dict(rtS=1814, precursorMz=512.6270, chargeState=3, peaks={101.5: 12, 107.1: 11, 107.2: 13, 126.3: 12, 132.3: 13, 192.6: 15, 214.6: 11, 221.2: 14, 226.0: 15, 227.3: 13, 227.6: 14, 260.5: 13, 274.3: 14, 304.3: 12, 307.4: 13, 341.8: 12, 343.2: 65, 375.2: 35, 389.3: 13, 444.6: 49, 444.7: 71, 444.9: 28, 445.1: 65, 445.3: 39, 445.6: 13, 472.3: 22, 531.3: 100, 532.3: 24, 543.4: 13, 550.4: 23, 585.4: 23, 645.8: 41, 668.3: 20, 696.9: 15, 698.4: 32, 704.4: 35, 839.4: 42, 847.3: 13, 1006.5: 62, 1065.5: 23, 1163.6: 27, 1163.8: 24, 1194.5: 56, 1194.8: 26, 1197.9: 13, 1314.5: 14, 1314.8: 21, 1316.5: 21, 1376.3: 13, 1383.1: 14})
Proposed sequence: QTQRHNGIIELVK - 99%
Chemical formula: C66H114N22O20 | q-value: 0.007 | Protein match: Glycerol-3-phosphate regulon repressor (glpR, P0ACL0) | Location: 3-15 | Taxon: Escherichia coli | Residues whose order the peaks leave open: N6-G7, L11-K13
Matched peaks: {"z(3) +LVK": 343.2, "z(4) +E": 472.3, "z(5) +I": 585.4, "z(6) +I": 698.4, "z(9) +HNG": 1006.5, "z(11)++ +QR": 645.8, "z(12)++ +T": 696.9, "c(3) +QTQ": 375.2, "c(4) +R": 531.3, "c(5) +H": 668.3, "c(7) +NG": 839.4, "c(9) +II": 1065.5, "c(10) +E": 1194.5, "c(12)++ or y(12)++": 704.4}

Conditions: Sample source (organism): Escherichia coli. Protease: trypsin. The instrument was LTQ Orbitrap Elite, and the fragmentation method was ETD. Fragment m/z values are accurate only to about 0.5.